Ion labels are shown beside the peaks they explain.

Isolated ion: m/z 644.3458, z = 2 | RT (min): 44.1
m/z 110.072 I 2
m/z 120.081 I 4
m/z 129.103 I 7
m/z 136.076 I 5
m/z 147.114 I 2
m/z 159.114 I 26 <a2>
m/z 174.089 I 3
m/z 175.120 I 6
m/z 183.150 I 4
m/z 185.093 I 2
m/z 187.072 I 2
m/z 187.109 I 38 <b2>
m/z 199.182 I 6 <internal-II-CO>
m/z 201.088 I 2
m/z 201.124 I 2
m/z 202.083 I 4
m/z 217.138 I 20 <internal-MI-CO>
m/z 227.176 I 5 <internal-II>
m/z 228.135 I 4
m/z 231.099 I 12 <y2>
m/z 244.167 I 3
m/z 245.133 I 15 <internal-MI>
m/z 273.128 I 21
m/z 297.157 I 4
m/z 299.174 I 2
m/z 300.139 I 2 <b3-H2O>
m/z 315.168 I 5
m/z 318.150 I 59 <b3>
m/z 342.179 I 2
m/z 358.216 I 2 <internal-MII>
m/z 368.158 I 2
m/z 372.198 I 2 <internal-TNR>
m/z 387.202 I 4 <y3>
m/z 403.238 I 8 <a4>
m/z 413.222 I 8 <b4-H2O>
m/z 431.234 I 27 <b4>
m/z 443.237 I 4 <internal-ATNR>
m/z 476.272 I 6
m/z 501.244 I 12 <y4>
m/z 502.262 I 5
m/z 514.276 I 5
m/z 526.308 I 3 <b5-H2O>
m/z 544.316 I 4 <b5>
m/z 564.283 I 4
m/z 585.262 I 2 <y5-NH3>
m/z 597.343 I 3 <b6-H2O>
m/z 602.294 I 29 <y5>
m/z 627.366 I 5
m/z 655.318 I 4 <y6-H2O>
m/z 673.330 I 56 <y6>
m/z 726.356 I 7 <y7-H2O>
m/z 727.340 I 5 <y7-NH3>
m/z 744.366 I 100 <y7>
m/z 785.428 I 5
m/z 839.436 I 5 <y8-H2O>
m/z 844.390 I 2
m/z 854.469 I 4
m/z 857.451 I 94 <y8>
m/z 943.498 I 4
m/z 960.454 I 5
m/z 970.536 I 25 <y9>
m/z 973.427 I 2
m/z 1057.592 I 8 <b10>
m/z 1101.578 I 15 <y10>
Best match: SVMIIAATNRPD
Estimated probability: 99%
Other contenders: none in contention
Modified residues: none
Formula: C54H94N16O18S
Share of listed intensity explained: 82%
From protein: ATPase family gene 2 protein homolog B (AFG2B, Q9BVQ7)
Protein positions: 621-632
Organism: Homo sapiens
Measured neutral mass: 1286.677 Da
Order not shown by the fragments: S1-V2, P11-D12

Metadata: The sample was taken from Homo sapiens. Peptide fragmentation: HCD.